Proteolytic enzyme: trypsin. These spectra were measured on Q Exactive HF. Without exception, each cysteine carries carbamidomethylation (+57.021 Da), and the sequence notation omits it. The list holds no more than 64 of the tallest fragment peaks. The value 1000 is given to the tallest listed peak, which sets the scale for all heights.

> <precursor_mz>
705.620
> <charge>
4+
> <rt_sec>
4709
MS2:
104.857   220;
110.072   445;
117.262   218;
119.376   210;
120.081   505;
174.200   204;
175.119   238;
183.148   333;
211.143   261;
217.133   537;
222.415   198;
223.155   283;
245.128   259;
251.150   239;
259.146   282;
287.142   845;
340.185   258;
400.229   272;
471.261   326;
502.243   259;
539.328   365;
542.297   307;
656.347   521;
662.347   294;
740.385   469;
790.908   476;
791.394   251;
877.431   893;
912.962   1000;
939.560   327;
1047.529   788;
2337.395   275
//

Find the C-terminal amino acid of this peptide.
Arginine, R.

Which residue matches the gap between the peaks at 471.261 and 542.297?
Taking the difference yields 71.036, in agreement with alanine (A), residue mass 71.037.

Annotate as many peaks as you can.
175.119 = y1+; 740.385 = y6+; 877.431 = y7+; 1047.529 = y9+; 662.347 = y11++; 790.908 = y13++; 912.962 = y15++; 287.142 = b2+; 400.229 = b3+; 471.261 = b4+; 542.297 = b5+; 656.347 = b7+; 259.146 = a2+; 183.148 = internal PL-CO; 211.143 = internal PL; 217.133 = internal PF-CO; 245.128 = internal PF; 340.185 = internal PLE; 502.243 = internal PFWA; 110.072 = imm(H); 120.081 = imm(F)

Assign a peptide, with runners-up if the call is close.
(+26.02)-LM(+15.99)LAAGGPLEPFWALYAVHNQSHVR
Chance of being right: 0.90